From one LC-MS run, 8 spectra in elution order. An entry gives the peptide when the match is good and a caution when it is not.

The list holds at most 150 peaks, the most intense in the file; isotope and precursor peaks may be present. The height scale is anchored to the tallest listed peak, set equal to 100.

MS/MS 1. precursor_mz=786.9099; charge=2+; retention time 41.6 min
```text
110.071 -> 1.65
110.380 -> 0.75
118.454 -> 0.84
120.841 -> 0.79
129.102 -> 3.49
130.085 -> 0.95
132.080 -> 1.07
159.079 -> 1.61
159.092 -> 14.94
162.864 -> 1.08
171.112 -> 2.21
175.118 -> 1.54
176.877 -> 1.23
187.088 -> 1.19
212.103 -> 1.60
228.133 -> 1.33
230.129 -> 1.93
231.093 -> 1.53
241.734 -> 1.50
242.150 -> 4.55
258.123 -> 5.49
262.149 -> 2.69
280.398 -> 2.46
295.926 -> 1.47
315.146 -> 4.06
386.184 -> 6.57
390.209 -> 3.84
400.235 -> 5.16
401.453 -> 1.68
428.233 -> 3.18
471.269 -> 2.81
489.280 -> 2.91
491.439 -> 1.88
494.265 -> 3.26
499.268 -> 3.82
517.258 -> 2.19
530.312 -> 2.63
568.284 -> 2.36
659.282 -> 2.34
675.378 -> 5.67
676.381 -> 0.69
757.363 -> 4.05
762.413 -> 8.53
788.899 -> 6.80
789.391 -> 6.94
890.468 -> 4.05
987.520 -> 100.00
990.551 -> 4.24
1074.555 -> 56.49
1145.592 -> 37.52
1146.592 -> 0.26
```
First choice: IGAWASPQSSVVQSR
Chance of being right: 99%
Runners-up: none
Chemical formula: C68H109N21O22 | Calculated monoisotopic mass: 1571.8056 Da | Bonds covered: 12 of 14
Fragment ions:
- 159.092: imm(W)
- 171.112: b2
- 175.118: y1
- 228.133: int VQ
- 230.129: int AW-CO
- 242.150: b3
- 258.123: int AW
- 262.149: y2
- 315.146: int GAW
- 386.184: int GAWA
- 390.209: y3
- 400.235: a4
- 428.233: b4
- 471.269: y4-H2O
- 489.280: y4
- 494.265: y9++
- 499.268: b5
- 568.284: b6-H2O
- 675.378: y6
- 676.381: y6 isotope
- 762.413: y7
- 890.468: y8
- 987.520: y9
- 1074.555: y10
- 1145.592: y11
- 1146.592: y11 isotope

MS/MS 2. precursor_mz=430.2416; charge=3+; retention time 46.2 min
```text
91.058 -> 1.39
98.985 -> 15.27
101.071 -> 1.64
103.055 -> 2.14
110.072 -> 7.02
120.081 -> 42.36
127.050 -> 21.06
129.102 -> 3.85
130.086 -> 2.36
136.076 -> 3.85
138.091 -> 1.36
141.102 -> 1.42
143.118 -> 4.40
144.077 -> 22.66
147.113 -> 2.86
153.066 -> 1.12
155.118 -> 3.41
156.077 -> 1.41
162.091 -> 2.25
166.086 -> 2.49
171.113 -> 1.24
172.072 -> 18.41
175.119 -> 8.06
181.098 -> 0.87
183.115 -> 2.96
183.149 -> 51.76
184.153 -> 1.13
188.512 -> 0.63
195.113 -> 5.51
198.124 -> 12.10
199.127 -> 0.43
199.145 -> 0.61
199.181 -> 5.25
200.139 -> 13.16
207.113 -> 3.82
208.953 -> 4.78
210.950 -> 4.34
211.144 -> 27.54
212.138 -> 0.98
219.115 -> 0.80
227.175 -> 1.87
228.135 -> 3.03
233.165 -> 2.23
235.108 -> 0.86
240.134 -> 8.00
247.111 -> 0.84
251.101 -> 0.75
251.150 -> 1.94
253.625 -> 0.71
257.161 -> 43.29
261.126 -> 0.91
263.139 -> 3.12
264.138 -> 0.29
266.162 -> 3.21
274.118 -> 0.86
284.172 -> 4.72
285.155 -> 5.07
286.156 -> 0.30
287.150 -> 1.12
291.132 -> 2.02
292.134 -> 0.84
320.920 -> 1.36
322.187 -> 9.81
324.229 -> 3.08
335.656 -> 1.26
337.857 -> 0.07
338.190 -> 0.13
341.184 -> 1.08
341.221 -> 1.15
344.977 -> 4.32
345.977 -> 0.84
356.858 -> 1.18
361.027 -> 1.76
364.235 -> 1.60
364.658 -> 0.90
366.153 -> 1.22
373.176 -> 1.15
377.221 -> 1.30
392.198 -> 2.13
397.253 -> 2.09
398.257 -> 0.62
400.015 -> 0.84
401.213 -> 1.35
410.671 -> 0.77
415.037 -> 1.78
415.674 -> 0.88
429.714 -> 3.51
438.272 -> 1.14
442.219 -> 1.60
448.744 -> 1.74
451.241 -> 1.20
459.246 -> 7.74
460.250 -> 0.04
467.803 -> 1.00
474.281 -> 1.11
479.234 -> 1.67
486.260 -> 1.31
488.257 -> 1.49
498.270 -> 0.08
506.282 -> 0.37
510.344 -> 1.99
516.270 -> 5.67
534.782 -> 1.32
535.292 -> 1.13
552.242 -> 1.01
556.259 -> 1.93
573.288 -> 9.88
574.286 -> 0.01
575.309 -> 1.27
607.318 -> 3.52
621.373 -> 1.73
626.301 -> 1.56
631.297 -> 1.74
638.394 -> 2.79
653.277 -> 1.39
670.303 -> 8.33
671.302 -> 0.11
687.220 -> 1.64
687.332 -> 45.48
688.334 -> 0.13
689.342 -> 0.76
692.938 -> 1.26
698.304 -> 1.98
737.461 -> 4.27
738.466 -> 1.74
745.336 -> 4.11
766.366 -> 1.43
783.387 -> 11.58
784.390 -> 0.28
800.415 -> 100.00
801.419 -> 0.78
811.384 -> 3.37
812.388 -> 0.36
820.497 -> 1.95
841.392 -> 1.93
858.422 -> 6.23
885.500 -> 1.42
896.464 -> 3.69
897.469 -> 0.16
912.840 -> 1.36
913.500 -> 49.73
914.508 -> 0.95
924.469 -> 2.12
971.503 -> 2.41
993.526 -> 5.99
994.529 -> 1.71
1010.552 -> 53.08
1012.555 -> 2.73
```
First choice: FSGLM(ox)VQLLHK
Chance of being right: 90%
Runners-up: none
Chemical formula: C59H97N15O15S | Calculated monoisotopic mass: 1287.7009 Da | Bonds covered: 7 of 10
Fragment ions:
- 101.071: imm(Q)
- 110.072: imm(H)
- 120.081: imm(F)
- 129.102: y1-H2O
- 130.086: y1-NH3
- 147.113: y1
- 207.113: a2
- 235.108: b2
- 264.138: a3
- 266.162: y2-H2O
- 274.118: b3-H2O
- 284.172: y2
- 397.253: y3
- 398.257: y3 isotope
- 510.344: y4
- 552.242: b5
- 621.373: y5-NH3
- 638.394: y5
- 737.461: y6
- 738.466: y6 isotope
- 820.497: y7-CH4SO

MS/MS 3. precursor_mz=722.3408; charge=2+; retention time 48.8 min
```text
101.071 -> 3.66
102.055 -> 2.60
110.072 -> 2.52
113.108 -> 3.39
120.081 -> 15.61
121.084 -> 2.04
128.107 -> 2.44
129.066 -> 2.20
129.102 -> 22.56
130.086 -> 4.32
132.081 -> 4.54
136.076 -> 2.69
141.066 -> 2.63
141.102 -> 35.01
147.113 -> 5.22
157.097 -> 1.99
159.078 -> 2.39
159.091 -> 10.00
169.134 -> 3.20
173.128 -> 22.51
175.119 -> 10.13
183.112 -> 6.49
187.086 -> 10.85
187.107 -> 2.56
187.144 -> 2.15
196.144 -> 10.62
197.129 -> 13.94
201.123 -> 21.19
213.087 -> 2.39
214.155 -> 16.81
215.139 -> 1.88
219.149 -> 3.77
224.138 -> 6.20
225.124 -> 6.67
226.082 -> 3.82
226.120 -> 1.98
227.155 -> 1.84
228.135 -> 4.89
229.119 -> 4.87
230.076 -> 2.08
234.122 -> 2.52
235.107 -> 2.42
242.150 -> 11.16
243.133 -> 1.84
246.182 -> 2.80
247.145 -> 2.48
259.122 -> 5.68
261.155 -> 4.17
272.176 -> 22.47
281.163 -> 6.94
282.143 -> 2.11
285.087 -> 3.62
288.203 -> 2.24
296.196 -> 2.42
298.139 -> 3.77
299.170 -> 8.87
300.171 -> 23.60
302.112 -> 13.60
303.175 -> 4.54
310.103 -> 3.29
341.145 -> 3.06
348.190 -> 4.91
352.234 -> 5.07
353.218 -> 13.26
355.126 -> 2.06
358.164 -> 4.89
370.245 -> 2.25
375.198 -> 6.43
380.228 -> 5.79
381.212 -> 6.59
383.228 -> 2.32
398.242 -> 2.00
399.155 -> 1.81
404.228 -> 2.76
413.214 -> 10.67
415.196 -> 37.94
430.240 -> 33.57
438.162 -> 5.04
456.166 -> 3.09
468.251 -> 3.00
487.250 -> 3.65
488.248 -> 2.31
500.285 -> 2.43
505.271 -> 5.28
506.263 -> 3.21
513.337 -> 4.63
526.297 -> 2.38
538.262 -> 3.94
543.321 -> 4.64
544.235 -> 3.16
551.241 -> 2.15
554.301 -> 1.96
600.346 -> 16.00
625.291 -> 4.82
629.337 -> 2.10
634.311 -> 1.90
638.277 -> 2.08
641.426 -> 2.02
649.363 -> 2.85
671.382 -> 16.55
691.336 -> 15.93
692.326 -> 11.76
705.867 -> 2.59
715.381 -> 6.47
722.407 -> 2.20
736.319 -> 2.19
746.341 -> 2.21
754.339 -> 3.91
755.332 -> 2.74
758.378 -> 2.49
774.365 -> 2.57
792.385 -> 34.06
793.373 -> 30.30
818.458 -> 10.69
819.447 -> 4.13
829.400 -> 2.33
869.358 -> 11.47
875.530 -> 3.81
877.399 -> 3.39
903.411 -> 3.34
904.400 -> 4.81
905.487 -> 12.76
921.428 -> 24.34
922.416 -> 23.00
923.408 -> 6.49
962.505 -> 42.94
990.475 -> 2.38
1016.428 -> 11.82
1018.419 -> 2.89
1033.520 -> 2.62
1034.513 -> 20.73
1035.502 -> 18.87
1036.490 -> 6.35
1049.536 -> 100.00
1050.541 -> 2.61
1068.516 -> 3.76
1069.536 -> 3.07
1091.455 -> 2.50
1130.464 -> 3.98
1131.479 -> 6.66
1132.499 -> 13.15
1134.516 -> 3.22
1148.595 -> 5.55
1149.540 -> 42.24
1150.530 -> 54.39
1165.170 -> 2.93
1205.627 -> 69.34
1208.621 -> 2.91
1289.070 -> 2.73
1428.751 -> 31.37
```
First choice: LSLNFDESYNNK
Chance of being right: 90%
Runners-up: none
Chemical formula: C63H94N16O23 | Calculated monoisotopic mass: 1442.6678 Da | Bonds covered: 10 of 11
Fragment ions:
- 102.055: imm(E)
- 120.081: imm(F)
- 121.084: imm(F) isotope
- 129.102: y1-H2O
- 130.086: y1-NH3
- 136.076: imm(Y)
- 147.113: y1
- 173.128: a2
- 183.112: b2-H2O
- 201.123: b2
- 261.155: y2
- 296.196: b3-H2O
- 375.198: y3
- 538.262: y4
- 625.291: y5
- 736.319: y6-H2O
- 754.339: y6
- 869.358: y7
- 1016.428: y8
- 1130.464: y9

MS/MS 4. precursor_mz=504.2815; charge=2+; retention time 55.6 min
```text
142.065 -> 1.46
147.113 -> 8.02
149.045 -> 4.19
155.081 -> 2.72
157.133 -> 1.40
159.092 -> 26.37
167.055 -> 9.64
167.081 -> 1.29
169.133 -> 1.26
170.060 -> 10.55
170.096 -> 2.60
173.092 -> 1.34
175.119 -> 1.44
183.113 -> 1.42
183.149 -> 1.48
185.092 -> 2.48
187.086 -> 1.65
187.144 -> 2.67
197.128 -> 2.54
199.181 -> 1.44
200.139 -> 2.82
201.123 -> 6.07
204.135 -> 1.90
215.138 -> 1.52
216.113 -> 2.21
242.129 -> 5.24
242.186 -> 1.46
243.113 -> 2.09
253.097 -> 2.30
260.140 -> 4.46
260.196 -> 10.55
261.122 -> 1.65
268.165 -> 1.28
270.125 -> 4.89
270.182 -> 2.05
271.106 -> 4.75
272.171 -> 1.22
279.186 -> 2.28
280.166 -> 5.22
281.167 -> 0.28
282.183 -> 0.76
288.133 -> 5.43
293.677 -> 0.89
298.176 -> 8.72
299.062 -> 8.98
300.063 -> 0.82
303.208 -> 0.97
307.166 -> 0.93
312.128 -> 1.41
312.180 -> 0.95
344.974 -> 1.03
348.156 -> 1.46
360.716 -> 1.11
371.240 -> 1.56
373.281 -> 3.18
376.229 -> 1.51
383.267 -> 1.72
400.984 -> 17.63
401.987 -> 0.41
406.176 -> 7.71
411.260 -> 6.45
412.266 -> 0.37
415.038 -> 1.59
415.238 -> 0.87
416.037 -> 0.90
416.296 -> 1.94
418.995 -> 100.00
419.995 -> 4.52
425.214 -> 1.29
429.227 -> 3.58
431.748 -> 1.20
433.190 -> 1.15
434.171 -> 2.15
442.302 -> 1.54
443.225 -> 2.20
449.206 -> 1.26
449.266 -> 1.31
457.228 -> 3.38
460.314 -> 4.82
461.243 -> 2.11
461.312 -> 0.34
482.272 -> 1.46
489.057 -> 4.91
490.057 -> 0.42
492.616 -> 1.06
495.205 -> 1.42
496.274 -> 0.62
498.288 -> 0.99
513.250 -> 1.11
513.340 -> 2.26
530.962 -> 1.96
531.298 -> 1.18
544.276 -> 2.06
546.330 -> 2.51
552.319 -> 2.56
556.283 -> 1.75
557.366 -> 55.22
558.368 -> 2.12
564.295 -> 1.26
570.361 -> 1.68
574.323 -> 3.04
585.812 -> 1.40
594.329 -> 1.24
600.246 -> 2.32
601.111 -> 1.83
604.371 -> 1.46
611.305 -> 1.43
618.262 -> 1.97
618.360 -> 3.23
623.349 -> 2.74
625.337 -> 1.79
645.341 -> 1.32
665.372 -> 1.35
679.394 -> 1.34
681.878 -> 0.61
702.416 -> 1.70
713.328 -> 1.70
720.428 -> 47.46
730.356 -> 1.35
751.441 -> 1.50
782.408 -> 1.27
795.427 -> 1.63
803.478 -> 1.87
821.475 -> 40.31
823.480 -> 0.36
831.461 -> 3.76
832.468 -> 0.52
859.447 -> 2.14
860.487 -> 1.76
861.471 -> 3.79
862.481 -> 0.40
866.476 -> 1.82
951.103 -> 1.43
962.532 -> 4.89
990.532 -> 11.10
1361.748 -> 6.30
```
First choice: WTYPSILK
Chance of being right: 99%
Runners-up: none
Chemical formula: C50H74N10O12 | Calculated monoisotopic mass: 1006.5488 Da | Bonds covered: 7 of 7
Fragment ions:
- 147.113: y1
- 159.092: imm(W)
- 242.186: y2-H2O
- 260.140: a2
- 260.196: y2
- 270.125: b2-H2O
- 270.182: y5-H2O++
- 279.186: y5++
- 280.166: int PSI-H2O
- 281.167: int PSI-H2O isotope
- 288.133: b2
- 298.176: int PSI
- 348.156: int YPS
- 360.716: y6++
- 373.281: y3
- 411.260: int PSIL
- 412.266: int PSIL isotope
- 433.190: b3-H2O
- 442.302: y4-H2O
- 449.206: int TYPS
- 460.314: y4
- 461.243: int YPSI
- 557.366: y5
- 558.368: y5 isotope
- 702.416: y6-H2O
- 720.428: y6
- 730.356: b6-H2O
- 821.475: y7

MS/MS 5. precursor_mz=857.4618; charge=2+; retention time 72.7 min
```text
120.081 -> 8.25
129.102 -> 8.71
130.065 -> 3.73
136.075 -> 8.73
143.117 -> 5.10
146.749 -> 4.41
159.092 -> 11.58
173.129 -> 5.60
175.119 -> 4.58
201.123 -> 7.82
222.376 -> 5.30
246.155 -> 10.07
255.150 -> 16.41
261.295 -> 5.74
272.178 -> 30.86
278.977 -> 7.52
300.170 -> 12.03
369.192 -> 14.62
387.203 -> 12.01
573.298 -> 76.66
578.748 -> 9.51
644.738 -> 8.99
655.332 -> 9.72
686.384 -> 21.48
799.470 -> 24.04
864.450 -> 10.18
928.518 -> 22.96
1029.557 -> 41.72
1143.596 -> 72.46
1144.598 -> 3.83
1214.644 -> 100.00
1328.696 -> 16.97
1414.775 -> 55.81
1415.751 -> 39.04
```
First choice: WLSLANTELLPTEAR
Chance of being right: 99%
Runners-up: none
Chemical formula: C77H124N20O24 | Calculated monoisotopic mass: 1712.9097 Da | Bonds covered: 11 of 14
Fragment ions:
- 159.092: imm(W)
- 173.129: int LS-CO
- 175.119: y1
- 201.123: int LS
- 246.155: y2
- 272.178: a2
- 300.170: b2
- 369.192: b3-H2O
- 387.203: b3
- 573.298: y5
- 686.384: y6
- 799.470: y7
- 928.518: y8
- 1029.557: y9
- 1143.596: y10
- 1144.598: y10 isotope
- 1214.644: y11
- 1414.775: y13

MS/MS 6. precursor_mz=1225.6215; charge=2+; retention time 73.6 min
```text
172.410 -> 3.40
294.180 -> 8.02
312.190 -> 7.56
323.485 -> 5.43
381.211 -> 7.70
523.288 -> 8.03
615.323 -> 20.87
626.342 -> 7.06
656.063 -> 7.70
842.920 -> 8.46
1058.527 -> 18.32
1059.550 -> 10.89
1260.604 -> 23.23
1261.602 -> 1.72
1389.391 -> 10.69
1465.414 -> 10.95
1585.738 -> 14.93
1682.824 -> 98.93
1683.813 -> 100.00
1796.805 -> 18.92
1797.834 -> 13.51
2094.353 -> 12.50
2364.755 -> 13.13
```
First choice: AASPLTLNPPIDSDGLSWPSQGAR
Chance of being right: 60%
Runners-up: something else (prob. 40%)
Fragment ions:
- 294.180: int PLT-H2O
- 312.190: int PLT
- 523.288: b6-H2O
- 615.323: y6
- 1058.527: y10
- 1260.604: y12
- 1261.602: y12 isotope
- 1682.824: y16

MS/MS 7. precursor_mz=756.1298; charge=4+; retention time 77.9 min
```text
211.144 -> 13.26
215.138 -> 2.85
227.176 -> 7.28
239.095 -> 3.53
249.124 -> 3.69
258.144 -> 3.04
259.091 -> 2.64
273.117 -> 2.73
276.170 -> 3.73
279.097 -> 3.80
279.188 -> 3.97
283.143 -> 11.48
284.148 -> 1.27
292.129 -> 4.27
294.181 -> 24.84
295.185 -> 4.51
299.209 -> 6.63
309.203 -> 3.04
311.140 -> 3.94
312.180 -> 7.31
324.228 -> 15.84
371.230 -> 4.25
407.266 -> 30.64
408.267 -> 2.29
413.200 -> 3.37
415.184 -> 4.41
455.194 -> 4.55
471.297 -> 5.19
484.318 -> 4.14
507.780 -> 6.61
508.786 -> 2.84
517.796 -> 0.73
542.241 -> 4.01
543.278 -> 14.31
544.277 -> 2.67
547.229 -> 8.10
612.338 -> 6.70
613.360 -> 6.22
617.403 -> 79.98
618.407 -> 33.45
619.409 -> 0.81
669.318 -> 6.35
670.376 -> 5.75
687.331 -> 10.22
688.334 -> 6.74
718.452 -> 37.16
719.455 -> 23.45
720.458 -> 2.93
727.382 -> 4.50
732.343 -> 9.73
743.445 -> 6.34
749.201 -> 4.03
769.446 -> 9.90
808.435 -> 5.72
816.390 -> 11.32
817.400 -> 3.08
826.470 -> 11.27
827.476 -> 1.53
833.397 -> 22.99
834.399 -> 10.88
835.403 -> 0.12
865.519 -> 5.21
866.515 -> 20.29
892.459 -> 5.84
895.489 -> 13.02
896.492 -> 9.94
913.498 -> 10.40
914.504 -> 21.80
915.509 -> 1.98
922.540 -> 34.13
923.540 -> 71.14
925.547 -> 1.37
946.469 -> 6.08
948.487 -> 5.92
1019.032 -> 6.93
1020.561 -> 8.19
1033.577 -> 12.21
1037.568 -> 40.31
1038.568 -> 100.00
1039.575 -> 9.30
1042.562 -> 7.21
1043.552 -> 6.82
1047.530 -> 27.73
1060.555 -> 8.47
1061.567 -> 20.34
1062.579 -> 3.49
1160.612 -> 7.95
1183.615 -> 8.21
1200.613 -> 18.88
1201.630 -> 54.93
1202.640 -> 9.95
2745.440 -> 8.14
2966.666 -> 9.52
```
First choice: KAVPSEVNEQGFVFDDVITITGTFDHR
Chance of being right: 90%
Runners-up: none
Chemical formula: C135H205N35O44 | Calculated monoisotopic mass: 3020.4880 Da | Bonds covered: 7 of 26
Fragment ions:
- 299.209: b3
- 312.180: y2
- 612.338: b6
- 732.343: y6
- 833.397: y7
- 834.399: y7 isotope
- 835.403: y7 2nd isotope
- 1047.530: y9
- 1160.612: y10

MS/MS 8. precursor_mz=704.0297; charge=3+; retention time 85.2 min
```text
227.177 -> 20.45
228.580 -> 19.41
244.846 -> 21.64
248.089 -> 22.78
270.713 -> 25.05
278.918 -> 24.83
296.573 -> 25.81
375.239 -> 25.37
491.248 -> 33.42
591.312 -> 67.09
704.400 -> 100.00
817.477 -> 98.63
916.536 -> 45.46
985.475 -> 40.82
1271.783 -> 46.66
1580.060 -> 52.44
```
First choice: LLEYDNIEGM(ox)VLLSELSR
Chance of being right: 90%
Runners-up: none
Chemical formula: C92H152N22O32S | Calculated monoisotopic mass: 2109.0664 Da | Bonds covered: 5 of 17
Fragment ions:
- 227.177: b2
- 375.239: y3
- 591.312: y5
- 817.477: y7
- 916.536: y8

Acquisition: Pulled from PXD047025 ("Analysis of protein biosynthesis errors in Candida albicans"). The sample comes from Candida albicans. The study develops mass spectrometry and bioinformatics pipelines to detect low-level amino acid misincorporation across the Candida albicans proteome. It compares a wild-type strain with an engineered strain that misincorporates leucine at high levels at CUG codons. Each lysate was split into 8 gel fractions, and the fractions were reinjected using exclusion lists. Proteins were digested with trypsin. Spectrometer: Q Exactive.